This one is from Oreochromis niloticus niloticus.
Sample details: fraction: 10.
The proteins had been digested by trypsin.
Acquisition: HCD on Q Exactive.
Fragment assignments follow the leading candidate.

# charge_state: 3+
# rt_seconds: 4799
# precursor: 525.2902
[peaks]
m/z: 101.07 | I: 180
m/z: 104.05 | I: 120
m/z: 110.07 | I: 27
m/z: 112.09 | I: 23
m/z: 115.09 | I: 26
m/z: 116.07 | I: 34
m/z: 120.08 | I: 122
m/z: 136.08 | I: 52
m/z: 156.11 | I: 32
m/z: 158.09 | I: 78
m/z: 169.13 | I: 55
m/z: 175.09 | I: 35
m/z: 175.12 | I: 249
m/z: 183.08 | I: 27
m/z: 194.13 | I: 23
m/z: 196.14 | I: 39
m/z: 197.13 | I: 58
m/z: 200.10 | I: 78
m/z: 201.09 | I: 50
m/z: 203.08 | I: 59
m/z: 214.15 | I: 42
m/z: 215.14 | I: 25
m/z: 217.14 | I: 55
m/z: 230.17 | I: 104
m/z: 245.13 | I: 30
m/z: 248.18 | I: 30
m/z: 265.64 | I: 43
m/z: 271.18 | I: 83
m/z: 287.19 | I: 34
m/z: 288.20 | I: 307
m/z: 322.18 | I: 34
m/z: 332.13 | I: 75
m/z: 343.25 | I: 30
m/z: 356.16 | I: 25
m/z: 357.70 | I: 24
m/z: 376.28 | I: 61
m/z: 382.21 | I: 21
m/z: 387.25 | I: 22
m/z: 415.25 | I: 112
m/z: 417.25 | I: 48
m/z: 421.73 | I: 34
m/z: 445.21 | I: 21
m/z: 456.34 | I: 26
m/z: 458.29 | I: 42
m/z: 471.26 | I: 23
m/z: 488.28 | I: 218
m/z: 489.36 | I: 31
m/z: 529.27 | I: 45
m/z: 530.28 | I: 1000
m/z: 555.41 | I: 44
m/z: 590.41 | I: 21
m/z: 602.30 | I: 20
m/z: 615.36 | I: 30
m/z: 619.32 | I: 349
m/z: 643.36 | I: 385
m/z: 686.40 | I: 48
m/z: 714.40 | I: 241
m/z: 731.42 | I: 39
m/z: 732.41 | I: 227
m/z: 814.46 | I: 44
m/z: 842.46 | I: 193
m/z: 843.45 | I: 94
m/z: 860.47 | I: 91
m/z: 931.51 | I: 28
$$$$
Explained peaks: y1 175.12, y2 288.20, y3 417.25, y4 488.28, y5 619.32, y6 732.41, y7 860.47, y8 931.51, b1 287.19, b2 415.25, b3 530.28, b4 643.36, b5 714.40, b6 842.46, y1-NH3 158.09, y2-NH3 271.18, y4-NH3 471.26, y5-NH3 602.30, y6-H2O²⁺ 357.70, y7-H2O²⁺ 421.73, a2 387.25, a4 615.36, a5 686.40, a6 814.46, int MA-CO 175.09, int AE-H2O 183.08, int AQ 200.10, int AE 201.09, int MA 203.08, int IM-CO 217.14, int IM 245.13, int MAE 332.13, int IMAE 445.21, immonium Q 101.07, immonium M 104.05, immonium R-NH3 112.09, tag ion 230.17
Best match: [TMT6plex]-GQDLAQIMAEIR (0.99)
Modified residues: a TMT 6/10/11-plex tag on the N-terminus
Molecular formula: C64[13C]4H117N18[15N]O21S
Bonds covered: 11 of 11
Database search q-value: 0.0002
Protein match: Keratin 18a, tandem duplicate 1 (krt18a.1, I3JRH6)
Protein positions: 263-274
Precursor neutral mass: 1572.849 Da
Order taken from the database: none